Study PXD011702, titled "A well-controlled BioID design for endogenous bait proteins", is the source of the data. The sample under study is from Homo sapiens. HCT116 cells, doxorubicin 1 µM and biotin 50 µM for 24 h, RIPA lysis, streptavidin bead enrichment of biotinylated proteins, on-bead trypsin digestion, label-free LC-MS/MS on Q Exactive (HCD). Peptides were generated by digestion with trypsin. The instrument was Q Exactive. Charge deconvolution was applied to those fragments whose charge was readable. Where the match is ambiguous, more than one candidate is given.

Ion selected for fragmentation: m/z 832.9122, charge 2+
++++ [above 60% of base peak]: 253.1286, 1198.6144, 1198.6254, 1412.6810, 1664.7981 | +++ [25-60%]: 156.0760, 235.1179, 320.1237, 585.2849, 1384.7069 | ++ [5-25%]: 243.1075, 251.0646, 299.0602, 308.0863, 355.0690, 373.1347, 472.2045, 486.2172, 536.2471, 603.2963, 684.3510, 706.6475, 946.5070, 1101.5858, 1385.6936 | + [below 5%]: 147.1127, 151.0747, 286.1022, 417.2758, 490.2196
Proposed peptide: GDFFPPERPQQLPH
Match probability: 0.90
Mods: none | Elemental formula: C77H109N21O21 | Mass error: -0.5 ppm | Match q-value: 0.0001 | Precursor neutral mass: 1663.810 Da | Order taken from the database: G1-F3, P6-L12
Identified fragments: 156.08 (y1), 253.13 (y2), 1101.59 (y9), 1198.63 (y10), 320.12 (b3), 1412.68 (b12), 235.12 (y2-18)